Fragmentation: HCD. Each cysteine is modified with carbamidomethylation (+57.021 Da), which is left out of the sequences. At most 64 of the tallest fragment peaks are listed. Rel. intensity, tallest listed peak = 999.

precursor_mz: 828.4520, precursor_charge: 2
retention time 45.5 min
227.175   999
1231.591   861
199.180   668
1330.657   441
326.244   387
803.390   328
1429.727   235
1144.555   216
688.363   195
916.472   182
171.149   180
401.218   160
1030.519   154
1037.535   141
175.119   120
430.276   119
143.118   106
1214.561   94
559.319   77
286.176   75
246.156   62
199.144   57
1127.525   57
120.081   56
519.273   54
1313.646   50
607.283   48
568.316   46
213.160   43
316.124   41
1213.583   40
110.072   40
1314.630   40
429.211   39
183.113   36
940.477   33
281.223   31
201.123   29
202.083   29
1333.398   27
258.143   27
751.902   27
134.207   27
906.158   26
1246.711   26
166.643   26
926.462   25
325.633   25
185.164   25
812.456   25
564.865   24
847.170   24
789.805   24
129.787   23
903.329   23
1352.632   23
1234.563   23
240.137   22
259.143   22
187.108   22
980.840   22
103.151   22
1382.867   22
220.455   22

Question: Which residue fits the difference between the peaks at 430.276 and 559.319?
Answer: The match is glutamate (E): gap 129.043, residue mass 129.043.

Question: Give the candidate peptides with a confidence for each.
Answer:
#1 LIVVSNNIDEEALAR (confidence 99%)

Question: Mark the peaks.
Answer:
171.149	internal VV-28
175.119	y1
185.164	internal IV-28
187.108	internal VS
199.144	internal VV
199.180	a2
202.083	internal SN
213.160	internal IV
227.175	b2
246.156	y2
286.176	internal VVS
316.124	internal SNN
326.244	b3
429.211	internal SNNI
430.276	y4
559.319	y5
688.363	y6
803.390	y7
916.472	y8
1030.519	y9
1127.525	y10-17
1144.555	y10
1213.583	y11-18
1214.561	y11-17
1231.591	y11
1330.657	y12
1429.727	y13

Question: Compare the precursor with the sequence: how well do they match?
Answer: The mass error is +0.3 ppm, as the calculated m/z is 828.4518.

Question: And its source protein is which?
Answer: Nicotinate phosphoribosyltransferase (NAPRT, Q6XQN6), residues 351 to 365.

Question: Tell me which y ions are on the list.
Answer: y1, y2, y4, y5, y6, y7, y8, y9, y10, y11, y12 and y13.